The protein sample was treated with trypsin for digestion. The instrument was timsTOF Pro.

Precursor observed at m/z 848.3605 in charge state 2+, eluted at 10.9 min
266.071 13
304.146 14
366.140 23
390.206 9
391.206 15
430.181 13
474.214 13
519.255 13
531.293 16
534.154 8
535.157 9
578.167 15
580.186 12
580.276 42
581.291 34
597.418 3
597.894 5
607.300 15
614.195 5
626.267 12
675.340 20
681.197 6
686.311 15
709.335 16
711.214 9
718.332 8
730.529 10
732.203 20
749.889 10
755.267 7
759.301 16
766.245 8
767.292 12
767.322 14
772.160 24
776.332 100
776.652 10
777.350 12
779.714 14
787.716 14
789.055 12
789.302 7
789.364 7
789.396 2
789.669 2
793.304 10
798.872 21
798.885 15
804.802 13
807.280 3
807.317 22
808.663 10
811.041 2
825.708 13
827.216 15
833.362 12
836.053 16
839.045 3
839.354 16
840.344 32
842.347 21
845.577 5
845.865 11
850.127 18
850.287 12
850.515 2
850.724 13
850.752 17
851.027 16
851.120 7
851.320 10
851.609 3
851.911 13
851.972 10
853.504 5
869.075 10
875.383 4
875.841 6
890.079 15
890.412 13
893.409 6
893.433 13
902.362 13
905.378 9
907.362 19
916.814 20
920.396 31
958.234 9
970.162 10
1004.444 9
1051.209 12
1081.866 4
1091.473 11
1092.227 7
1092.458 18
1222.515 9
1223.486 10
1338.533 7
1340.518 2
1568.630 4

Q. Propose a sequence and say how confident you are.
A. KTEDMSDLPC(+57.02)ESQR - high

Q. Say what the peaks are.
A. 390.21 (y3) | 474.21 (b4) | 519.26 (y4) | 759.30 (y6-NH3) | 776.33 (y6) | 789.30 (b7-H2O) | 807.32 (b7) | 839.35 (prec-H2O(2+)) | 920.40 (b8) | 1004.44 (y8) | 1091.47 (y9) | 1222.52 (y10)

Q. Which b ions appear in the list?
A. b4, b7 and b8.

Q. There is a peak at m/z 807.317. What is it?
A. The peak at m/z 807.317 is b7: the first 7 residues (KTEDMSD), charge 1+.